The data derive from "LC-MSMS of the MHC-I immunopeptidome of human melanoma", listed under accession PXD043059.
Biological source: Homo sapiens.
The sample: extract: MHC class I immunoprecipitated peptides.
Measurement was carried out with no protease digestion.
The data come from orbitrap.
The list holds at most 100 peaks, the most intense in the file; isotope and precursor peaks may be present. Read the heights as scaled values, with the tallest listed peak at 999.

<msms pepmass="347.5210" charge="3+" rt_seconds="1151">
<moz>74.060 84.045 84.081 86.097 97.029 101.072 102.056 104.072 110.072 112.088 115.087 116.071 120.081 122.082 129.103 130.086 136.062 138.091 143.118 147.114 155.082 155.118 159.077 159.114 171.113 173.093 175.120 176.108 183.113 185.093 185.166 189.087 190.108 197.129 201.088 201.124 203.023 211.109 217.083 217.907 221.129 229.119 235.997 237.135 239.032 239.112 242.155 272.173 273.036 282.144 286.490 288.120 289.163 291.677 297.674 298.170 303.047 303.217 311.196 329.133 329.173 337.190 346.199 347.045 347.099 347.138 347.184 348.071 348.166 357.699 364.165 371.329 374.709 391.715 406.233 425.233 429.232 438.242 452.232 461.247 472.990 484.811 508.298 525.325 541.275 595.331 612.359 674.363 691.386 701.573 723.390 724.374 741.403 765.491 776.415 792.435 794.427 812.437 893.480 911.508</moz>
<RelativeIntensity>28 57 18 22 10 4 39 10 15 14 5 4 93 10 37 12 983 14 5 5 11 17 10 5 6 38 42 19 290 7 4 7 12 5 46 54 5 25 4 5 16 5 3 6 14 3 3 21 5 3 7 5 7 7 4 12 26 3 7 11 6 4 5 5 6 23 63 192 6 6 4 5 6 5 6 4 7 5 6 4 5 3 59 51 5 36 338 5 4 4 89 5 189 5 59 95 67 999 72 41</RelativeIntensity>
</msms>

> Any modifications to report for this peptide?
No.

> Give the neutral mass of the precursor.
First m/z − 1.00728, then × 3: 1039.541 Da.

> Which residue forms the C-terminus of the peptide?
Arginine, R.

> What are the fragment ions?
- y1+ +R, 175.12
- y2+ +P, 272.17
- y4+ +PR, 525.33
- y5+ +S, 612.36
- y6+ +E, 741.40
- y7+ +A, 812.44
- y8+ +V, 911.51
- b2+ +EV, 229.12
- y4-NH3+, 508.30
- y5-NH3+, 595.33
- y5-H2O++, 297.67
- y5-NH3++, 298.17
- y6-H2O+, 723.39
- y6-NH3+, 724.37
- y7-H2O+, 794.43
- b2-H2O+, 211.11
- b3-H2O+, 282.14
- a1+, 102.06
- a2+, 201.12
- int(VA-CO), 143.12
- int(VA), 171.11
- int(AE-CO), 173.09
- int(SP), 185.09
- int(ES-CO), 189.09
- int(AE), 201.09
- int(ES), 217.08
- int(AES), 288.12
- Imm-E-H2O, 84.05
- Imm-R-NH3, 112.09

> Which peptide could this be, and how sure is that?
1. EVAESPRPR [0.99]

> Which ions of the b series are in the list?
b2.

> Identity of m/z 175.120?
The peak at m/z 175.120 is assigned to y1+, which represents the last residue (R), charge 1+.

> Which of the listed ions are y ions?
y1, y2, y4, y5, y6, y7 and y8.

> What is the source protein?
Pleckstrin homology-like domain family B member 1 (PHLDB1, Q86UU1), residues 485 to 493.